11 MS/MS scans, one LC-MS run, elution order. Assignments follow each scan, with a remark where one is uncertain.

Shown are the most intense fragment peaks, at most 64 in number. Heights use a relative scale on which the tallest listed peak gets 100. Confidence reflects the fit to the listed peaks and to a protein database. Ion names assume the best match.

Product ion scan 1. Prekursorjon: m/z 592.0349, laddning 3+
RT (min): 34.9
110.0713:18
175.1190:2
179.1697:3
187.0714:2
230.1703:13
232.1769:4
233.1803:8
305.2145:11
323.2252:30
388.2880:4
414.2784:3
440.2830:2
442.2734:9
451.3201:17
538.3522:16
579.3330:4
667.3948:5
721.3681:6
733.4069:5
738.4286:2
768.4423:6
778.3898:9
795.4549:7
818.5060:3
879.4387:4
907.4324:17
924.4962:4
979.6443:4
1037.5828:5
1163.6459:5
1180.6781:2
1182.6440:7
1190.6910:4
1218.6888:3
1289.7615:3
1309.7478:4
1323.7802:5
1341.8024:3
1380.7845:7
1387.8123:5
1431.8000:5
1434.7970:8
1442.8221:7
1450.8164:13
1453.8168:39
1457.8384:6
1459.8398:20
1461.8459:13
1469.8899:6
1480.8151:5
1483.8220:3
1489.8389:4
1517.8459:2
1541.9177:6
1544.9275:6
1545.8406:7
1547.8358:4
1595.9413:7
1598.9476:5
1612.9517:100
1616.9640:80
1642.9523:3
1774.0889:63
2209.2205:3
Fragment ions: 451.3201 y1, 738.4286 y4, 795.4549 y5, 924.4962 y6, 1037.5828 y7, 979.6443 b3, 1323.7802 b7, 1774.0889 parent, 305.2145 tag ion
Top hit: (tmtpro)-K(tmtpro)LEGSAEK(tmtpro)
Reliability: probable

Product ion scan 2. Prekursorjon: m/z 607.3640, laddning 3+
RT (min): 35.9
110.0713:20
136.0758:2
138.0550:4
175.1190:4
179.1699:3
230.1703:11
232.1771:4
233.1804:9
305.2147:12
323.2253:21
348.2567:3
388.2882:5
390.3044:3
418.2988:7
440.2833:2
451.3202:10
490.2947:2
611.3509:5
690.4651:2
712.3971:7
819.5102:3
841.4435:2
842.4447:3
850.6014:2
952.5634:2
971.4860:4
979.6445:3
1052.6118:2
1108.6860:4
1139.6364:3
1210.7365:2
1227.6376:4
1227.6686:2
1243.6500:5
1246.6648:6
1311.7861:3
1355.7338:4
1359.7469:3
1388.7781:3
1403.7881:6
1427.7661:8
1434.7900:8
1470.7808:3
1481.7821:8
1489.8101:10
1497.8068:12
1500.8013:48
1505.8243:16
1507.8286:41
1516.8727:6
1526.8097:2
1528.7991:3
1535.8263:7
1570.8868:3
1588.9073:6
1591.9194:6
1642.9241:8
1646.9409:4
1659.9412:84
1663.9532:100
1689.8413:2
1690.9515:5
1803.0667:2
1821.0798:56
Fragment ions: 451.3202 y1, 611.3509 y2, 712.3971 y3, 841.4435 y4, 418.2988 b1, 850.6014 b2, 979.6445 b3, 1108.6860 b4, 390.3044 a1, 305.2147 tag ion
Top hit: (tmtpro)-IK(tmtpro)EETC(cam)K(tmtpro)
Reliability: probable

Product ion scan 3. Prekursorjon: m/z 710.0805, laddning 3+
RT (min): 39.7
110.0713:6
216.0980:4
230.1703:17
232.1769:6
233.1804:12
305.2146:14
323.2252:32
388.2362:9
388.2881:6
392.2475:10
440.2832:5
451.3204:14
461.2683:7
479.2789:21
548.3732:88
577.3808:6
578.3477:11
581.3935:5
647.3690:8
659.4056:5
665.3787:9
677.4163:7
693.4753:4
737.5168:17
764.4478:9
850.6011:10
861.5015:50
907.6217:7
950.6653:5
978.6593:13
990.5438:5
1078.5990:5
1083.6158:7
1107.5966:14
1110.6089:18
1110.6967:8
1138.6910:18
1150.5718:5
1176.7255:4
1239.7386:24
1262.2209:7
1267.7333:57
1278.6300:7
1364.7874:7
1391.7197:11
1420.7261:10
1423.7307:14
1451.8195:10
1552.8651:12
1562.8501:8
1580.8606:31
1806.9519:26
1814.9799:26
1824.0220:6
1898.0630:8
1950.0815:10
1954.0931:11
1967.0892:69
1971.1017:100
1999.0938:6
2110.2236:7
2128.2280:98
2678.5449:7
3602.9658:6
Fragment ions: 451.3204 y1, 548.3732 y2, 677.4163 y3, 764.4478 y4, 861.5015 y5, 990.5438 y6, 1150.5718 y7, 1278.6300 y9, 1391.7197 y10, 737.5168 b1, 850.6011 b2, 907.6217 b3, 978.6593 b4, 1138.6910 b5, 1267.7333 b6, 1364.7874 b7, 1451.8195 b8, 1580.8606 b9, 659.4056 y3-H2O, 1562.8501 b9-H2O, 950.6653 a4, 1110.6967 a5, 1239.7386 a6, 1552.8651 a9, 2128.2280 parent, 305.2146 tag ion
Top hit: (tmtpro)-K(tmtpro)IGAC(cam)EPSEPK(tmtpro)
Reliability: confident

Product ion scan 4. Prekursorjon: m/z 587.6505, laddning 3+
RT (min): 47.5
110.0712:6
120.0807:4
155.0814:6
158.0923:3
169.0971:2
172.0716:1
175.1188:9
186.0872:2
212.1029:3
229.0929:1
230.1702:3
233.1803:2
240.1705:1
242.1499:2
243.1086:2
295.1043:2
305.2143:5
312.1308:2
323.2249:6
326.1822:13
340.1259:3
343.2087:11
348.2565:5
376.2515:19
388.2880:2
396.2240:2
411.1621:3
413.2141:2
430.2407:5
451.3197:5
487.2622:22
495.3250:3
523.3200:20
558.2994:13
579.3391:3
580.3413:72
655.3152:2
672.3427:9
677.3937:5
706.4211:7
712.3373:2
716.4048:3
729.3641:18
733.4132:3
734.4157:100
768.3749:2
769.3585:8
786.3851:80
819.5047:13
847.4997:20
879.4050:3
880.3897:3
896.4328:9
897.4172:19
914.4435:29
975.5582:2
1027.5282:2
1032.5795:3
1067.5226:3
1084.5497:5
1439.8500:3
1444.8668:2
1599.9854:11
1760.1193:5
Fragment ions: 175.1188 y1, 343.2087 y3, 430.2407 y4, 487.2622 y5, 558.2994 y6, 672.3427 y7, 729.3641 y8, 786.3851 y9, 914.4435 y10, 1027.5282 y11, 1084.5497 y12, 376.2515 b1, 523.3200 b2, 580.3413 b3, 677.3937 b4, 734.4157 b5, 847.4997 b6, 975.5582 b7, 1032.5795 b8, 158.0923 y1-NH3, 326.1822 y3-NH3, 413.2141 y4-NH3, 655.3152 y7-NH3, 712.3373 y8-NH3, 768.3749 y9-H2O, 769.3585 y9-NH3, 896.4328 y10-H2O, 897.4172 y10-NH3, 1067.5226 y12-NH3, 716.4048 b5-H2O, 348.2565 a1, 495.3250 a2, 706.4211 a5, 819.5047 a6, 155.0814 internal-GP, 169.0971 internal-PA, 172.0716 internal-GN, 186.0872 internal-QG, 212.1029 internal-GPG, 229.0929 internal-GGN, 242.1499 internal-LQ, 243.1086 internal-QGG, 396.2240 internal-PGLQ, 120.0807 Imm-F, 305.2143 tag ion
Top hit: (tmtpro)-AFGPGLQGGNAGSPAR
Reliability: confident

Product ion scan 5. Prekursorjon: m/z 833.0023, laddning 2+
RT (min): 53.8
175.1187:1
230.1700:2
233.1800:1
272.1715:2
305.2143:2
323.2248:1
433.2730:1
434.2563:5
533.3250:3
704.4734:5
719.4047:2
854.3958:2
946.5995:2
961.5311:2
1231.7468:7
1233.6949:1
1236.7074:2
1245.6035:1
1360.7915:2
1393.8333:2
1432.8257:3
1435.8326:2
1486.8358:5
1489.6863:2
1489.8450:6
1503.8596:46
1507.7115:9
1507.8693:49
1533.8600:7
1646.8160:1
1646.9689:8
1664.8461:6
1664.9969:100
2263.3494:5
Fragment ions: 175.1187 y1, 272.1715 y2, 704.4734 y3, 946.5995 y5, 1231.7468 y7, 434.2563 b1, 533.3250 b2, 719.4047 b3, 961.5311 b5, 1393.8333 b6, 1664.9969 parent, 305.2143 tag ion
Top hit: (tmtpro)-EVWLEK(tmtpro)PR
Reliability: probable

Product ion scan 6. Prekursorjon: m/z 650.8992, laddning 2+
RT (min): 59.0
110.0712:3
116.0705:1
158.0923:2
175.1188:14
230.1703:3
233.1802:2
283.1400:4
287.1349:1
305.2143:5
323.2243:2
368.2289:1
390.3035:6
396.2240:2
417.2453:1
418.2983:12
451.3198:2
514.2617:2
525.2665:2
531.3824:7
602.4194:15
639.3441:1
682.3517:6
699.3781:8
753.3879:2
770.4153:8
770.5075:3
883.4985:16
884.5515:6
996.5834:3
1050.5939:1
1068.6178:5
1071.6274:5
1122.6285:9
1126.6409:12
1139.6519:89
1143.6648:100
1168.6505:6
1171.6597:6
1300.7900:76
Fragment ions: 175.1188 y1, 417.2453 y3, 699.3781 y6, 770.4153 y7, 883.4985 y8, 418.2983 b1, 531.3824 b2, 602.4194 b3, 770.5075 b5, 884.5515 b6, 158.0923 y1-NH3, 287.1349 y2-NH3, 514.2617 y4-NH3, 682.3517 y6-NH3, 753.3879 y7-NH3, 390.3035 a1, 1300.7900 parent, 283.1400 internal-PAN, 396.2240 internal-PANL, 525.2665 internal-PANLE, 305.2143 tag ion
Top hit: (tmtpro)-IIAPANLER
Reliability: probable

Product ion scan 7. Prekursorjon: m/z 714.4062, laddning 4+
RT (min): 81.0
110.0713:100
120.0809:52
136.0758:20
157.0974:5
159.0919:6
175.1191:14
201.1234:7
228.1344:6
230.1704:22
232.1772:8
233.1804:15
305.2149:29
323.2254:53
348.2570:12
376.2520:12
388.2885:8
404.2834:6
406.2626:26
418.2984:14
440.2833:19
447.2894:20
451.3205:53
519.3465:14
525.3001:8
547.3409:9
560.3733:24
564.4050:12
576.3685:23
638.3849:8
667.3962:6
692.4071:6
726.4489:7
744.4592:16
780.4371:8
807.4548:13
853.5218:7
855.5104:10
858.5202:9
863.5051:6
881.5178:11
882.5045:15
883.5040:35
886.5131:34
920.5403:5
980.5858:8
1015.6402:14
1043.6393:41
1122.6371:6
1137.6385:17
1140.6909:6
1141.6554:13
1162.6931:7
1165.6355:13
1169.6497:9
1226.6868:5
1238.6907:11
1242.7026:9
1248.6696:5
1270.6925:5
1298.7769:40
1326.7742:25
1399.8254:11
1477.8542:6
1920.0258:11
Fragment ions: 451.3205 y1, 667.3962 y3, 406.2626 b1, 807.4548 b6, 920.5403 b7, 305.2149 tag ion
Top hit: (tmtpro)-TVTSGGIQSVLPASQLGSTVDTK(tmtpro)
Reliability: possible

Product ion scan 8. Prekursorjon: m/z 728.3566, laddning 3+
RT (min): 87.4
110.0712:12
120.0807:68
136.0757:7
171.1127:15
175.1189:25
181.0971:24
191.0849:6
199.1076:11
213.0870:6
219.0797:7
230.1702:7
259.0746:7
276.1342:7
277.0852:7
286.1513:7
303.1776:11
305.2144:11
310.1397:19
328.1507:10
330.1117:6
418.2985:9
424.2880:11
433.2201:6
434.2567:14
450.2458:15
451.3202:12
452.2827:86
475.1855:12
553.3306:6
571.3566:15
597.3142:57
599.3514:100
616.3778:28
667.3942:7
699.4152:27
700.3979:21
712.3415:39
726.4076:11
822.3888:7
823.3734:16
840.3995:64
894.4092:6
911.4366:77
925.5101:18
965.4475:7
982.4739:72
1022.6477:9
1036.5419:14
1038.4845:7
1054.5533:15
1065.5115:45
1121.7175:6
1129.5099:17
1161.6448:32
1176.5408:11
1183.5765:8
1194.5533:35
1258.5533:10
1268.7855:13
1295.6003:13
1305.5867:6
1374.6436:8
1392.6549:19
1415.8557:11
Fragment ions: 175.1189 y1, 303.1776 y2, 450.2458 y3, 597.3142 y4, 712.3415 y5, 840.3995 y6, 911.4366 y7, 982.4739 y8, 1129.5099 y9, 1258.5533 y10, 452.2827 b1, 599.3514 b2, 925.5101 b5, 1054.5533 b6, 286.1513 y2-NH3, 433.2201 y3-NH3, 822.3888 y6-H2O, 823.3734 y6-NH3, 894.4092 y7-NH3, 965.4475 y8-NH3, 1065.5115 y9-CH4SO, 1194.5533 y10-CH4SO, 1295.6003 y11-CH4SO, 1392.6549 y12-CH4SO, 1036.5419 b6-H2O, 1183.5765 b7-H2O, 424.2880 a1, 571.3566 a2, 699.4152 a3, 171.1127 internal-PT-CO, 181.0971 internal-PT-H2O, 191.0849 internal-M(ox)A-CO, 199.1076 internal-PT, 219.0797 internal-M(ox)A, 259.0746 internal-EM(ox)-H2O, 276.1342 internal-FQ, 277.0852 internal-EM(ox), 310.1397 internal-PTE-H2O, 328.1507 internal-PTE, 475.1855 internal-PTEM(ox), 120.0807 Imm-F, 305.2144 tag ion
Top hit: (tmtpro)-FFQPTEM(ox)AAQDFFQR
Reliability: confident

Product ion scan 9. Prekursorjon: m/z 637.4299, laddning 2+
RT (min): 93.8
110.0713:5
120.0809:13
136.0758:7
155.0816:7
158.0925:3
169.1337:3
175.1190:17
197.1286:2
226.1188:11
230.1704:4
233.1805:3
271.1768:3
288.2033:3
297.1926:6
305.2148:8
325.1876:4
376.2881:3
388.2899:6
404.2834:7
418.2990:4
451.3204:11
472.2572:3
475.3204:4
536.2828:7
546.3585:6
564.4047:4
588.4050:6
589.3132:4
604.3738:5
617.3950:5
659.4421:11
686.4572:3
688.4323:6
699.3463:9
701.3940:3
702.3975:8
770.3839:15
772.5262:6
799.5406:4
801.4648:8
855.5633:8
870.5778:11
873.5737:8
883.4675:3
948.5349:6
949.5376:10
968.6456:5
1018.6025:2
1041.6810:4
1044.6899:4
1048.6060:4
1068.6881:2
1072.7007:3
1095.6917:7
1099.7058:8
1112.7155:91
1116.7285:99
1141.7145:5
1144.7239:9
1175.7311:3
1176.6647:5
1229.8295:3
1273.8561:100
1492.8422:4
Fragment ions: 175.1190 y1, 288.2033 y2, 686.4572 y6, 799.5406 y7, 870.5778 y8, 404.2834 b1, 475.3204 b2, 588.4050 b3, 659.4421 b4, 772.5262 b5, 873.5737 b6, 158.0925 y1-NH3, 271.1768 y2-NH3, 855.5633 b6-H2O, 968.6456 b7-H2O, 376.2881 a1, 1273.8561 parent, 305.2148 tag ion
Top hit: (tmtpro)-VAIALTLLR
Reliability: possible
Also possible: (tmtpro)-VALALTLLR (possible)

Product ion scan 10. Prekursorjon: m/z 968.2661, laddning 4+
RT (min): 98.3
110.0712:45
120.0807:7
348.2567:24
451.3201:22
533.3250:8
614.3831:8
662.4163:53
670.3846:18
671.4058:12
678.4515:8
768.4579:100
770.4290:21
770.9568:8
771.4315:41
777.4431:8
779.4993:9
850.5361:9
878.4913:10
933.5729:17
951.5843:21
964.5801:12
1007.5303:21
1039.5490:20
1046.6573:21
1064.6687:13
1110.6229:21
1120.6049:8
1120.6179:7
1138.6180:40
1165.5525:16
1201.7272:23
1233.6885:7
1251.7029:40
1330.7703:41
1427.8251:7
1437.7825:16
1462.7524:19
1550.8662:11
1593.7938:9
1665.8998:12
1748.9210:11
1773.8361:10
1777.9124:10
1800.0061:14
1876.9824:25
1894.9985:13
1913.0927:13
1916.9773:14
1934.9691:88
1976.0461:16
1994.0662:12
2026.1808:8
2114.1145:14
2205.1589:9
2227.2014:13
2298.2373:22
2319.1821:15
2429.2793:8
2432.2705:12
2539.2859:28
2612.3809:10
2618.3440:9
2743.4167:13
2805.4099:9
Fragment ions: 451.3201 y1, 662.4163 y3, 777.4431 y4, 878.4913 y5, 1007.5303 y6, 1120.6179 y7, 678.4515 b3, 779.4993 b4, 850.5361 b5, 951.5843 b6, 1064.6687 b7, 1201.7272 b8, 1330.7703 b9, 1427.8251 b10, 770.9568 b11^2, 1800.0061 b13, 1913.0927 b14, 2026.1808 b15, 933.5729 b6-H2O, 1046.6573 b7-H2O, 110.0712 Imm-H, 120.0807 Imm-F
Top hit: (tmtpro)-LFLTATLHEPIMQLLVEDEDHLETDPNK(tmtpro)
Reliability: confident

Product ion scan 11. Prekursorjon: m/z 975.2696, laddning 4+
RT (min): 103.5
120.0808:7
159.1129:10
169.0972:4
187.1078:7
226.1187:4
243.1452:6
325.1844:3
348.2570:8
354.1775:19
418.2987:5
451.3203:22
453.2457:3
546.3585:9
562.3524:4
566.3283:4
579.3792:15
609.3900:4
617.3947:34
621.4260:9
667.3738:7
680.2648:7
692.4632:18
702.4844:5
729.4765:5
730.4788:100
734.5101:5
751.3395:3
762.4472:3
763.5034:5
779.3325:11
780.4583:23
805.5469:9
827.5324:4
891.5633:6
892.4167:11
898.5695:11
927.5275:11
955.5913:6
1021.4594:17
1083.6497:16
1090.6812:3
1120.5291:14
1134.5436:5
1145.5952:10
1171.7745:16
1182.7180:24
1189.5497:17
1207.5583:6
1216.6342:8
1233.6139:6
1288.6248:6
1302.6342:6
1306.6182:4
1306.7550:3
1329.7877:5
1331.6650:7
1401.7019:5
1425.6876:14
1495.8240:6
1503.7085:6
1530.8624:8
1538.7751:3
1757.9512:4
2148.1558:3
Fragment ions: 1425.6876 y13, 1538.7751 y14, 418.2987 b1, 546.3585 b2, 617.3947 b3, 730.4788 b4, 827.5324 b5, 898.5695 b6, 955.5913 b7, 1083.6497 b8, 1182.7180 b9, 1329.7877 b10, 1530.8624 b12, 2148.1558 b18, 1757.9512 b15-H2O, 702.4844 a4, 226.1187 internal-PAG, 354.1775 internal-PAGQ, 453.2457 internal-PAGQV, 680.2648 internal-PSQDDH, 120.0808 Imm-F
Top hit: (tmtpro)-LQALPAGQVFNSSTGMQILVIPSQDDHVLEVSVT
Reliability: probable
Likely also present: (tmtpro)-VIFVQGGGTGQFSAVPLNLIGLK(tmtpro), 3+, precursor 975.25. Ions: 451.3203 y1, 621.4260 y3, 734.5101 y4, 763.5034 b4, 891.5633 b5, 1171.7745 y8, 1495.8240 b12

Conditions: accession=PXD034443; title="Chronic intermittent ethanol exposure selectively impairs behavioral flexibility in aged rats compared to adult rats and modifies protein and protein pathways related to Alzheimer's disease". This one is from Rattus norvegicus. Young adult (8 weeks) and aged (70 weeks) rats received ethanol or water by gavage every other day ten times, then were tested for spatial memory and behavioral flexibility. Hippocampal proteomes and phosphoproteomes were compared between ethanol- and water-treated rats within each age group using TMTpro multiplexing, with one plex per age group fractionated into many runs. Sample conditions: material: hippocampus; time: aged (70 weeks old at start); tmt mix: ethanol gavage and water gavage rats; fraction: 8. Proteins were proteolysed with trypsin. Which instrument? Q Exactive HF.